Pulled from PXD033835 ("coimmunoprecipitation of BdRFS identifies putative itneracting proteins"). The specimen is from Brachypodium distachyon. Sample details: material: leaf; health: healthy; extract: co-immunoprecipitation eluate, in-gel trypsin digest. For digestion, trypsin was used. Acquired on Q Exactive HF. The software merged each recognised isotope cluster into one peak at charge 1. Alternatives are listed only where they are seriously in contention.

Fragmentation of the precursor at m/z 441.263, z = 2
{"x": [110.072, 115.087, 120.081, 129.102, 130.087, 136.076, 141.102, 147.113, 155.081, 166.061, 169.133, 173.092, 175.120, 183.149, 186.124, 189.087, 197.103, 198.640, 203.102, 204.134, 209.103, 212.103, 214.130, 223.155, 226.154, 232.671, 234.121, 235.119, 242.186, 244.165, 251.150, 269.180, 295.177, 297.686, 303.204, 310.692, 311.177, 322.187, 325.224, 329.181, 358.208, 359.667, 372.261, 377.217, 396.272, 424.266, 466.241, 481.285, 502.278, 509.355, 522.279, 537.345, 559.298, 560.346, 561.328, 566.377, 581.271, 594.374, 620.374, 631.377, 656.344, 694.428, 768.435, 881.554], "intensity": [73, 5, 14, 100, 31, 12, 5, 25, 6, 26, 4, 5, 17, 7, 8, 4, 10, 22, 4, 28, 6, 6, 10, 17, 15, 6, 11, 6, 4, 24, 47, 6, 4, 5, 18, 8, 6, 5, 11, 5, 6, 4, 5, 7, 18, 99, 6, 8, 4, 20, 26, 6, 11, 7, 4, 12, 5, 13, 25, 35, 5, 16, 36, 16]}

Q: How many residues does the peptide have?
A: 9 residues long.

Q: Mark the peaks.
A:
129.102,y1-18
110.072,Imm-H
251.150,b2
768.435,y8
631.377,y7
130.087,y1-17
204.134,y2
147.113,y1
303.204,y3
223.155,a2
186.124,y2-18
322.187,b3
329.181,internal AGTV

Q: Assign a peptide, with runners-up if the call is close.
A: IHAGTVVGK
ID confidence: confident
Competing matches: -